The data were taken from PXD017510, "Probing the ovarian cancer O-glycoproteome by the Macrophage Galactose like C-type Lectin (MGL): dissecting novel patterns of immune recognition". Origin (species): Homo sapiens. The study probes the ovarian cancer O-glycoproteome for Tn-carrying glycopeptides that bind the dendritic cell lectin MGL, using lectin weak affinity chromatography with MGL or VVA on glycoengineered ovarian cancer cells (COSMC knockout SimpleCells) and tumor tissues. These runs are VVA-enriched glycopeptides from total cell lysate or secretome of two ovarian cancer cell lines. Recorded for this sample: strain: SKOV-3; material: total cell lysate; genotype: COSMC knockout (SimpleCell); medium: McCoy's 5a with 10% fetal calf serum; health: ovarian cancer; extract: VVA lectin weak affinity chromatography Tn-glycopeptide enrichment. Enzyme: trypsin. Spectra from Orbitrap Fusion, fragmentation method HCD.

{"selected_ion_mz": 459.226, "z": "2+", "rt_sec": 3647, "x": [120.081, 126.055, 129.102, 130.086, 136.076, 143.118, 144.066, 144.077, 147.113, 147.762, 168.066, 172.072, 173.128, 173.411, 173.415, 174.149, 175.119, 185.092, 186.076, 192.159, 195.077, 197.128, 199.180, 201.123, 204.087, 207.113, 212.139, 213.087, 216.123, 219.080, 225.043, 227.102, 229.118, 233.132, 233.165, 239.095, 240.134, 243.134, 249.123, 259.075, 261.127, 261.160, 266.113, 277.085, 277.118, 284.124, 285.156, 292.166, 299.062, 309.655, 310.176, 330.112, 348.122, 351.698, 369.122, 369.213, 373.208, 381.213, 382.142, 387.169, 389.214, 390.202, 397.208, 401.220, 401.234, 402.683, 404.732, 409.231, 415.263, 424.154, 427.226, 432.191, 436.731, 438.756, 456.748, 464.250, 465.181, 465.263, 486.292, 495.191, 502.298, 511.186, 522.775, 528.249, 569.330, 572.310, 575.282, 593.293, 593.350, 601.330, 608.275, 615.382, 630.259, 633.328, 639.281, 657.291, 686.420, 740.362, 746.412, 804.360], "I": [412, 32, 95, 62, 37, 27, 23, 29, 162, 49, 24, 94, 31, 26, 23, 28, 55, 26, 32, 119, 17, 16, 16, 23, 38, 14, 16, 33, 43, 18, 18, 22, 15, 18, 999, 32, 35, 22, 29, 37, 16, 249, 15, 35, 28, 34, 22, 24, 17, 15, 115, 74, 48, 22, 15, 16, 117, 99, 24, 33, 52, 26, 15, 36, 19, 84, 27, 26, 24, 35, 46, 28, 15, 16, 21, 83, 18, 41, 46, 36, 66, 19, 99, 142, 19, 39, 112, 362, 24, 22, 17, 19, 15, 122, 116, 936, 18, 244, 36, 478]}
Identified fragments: imm. F at 120.081, y(1)-H2O at 129.102, y(1)-NH3 at 130.086, imm. Y at 136.076, y(1) at 147.113, M(ox)A internal at 219.080, a(2) at 233.165, FE-CO internal at 249.123, EM(ox)-H2O internal at 259.075, b(2) at 261.160, EM(ox) internal at 277.085, FE internal at 277.118, y(2)-H2O at 292.166, y(2) at 310.176, EM(ox)A-H2O internal at 330.112, EM(ox)A internal at 348.122, y(3) at 381.213, M(ox)AY internal at 382.142, b(3) at 390.202, y(6)(2+) at 402.683, FEM(ox) internal at 424.154, precursor-CH4SO(2+) at 427.226, y(4)-CH4SO at 464.250, FEM(ox)A internal at 495.191, EM(ox)AY internal at 511.186, y(4) at 528.249, y(5)-CH4SO at 593.293, b(5) at 608.275, y(5)-H2O at 639.281, y(5) at 657.291, y(6)-CH4SO at 740.362, y(6) at 804.360
Assignment: LFEM(ox)AYK (prob. 99%)
Modifications: oxidation on M4
Theoretical neutral mass: 916.4364 Da
Bonds covered: 6 of 6
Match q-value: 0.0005
Neutral mass: 916.437 Da